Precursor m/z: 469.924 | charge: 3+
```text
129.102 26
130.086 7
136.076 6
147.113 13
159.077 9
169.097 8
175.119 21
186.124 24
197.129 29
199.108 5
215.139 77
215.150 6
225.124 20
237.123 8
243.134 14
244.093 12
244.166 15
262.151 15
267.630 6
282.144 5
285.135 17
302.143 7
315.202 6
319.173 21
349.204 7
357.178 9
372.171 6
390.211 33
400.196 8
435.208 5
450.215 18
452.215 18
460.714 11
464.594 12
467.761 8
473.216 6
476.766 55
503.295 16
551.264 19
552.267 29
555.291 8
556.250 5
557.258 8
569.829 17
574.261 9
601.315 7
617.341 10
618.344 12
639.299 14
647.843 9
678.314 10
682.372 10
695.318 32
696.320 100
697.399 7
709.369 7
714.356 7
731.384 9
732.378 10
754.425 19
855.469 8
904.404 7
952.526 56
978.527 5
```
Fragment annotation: {"147.113": "y1 +K", "244.166": "y2 +P", "697.399": "y6", "349.204": "y6^2", "754.425": "y7 +G", "855.469": "y8 +T", "952.526": "y9 +P", "476.766": "y9^2", "647.843": "y12^2 +ENV", "243.134": "b2 +IE", "357.178": "b3 +N", "129.102": "y1-H2O", "130.086": "y1-NH3", "467.761": "y9-H2O^2", "225.124": "b2-H2O", "215.139": "a2"}
Peptide: IENVPTGPNNKPK
Reliability: 99%
Theoretical neutral mass: 1406.7518 Da | Bonds covered: 9 of 12 | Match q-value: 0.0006 | From protein: Peptidyl-prolyl cis-trans isomerase H (PPIH, O43447) | Location: 154-166 | Species: Homo sapiens | Measured neutral mass: 1406.750 Da | Residues whose order the peaks leave open: P8-K11
Further peaks fit a co-eluting peptide: HFSTTTNNIQSR/3 at m/z 469.23, with y1 175.119, y2 262.151, b2 285.135, y3 390.211, b4 473.216, y4 503.295, b5 574.261, y5 617.341, y6 731.384

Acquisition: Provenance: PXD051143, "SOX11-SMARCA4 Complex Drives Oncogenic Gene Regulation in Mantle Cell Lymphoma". The sample derives from Homo sapiens. Recorded for this sample: strain: JVM2; material: nuclear protein extract; genotype: BioID2 only (control); treatment: doxycycline 0.1 ug/mL and biotin 50 uM; time: 24 h; extract: streptavidin pull-down of biotinylated proteins. Protein cleavage by trypsin. Setup: Orbitrap Fusion Lumos, HCD.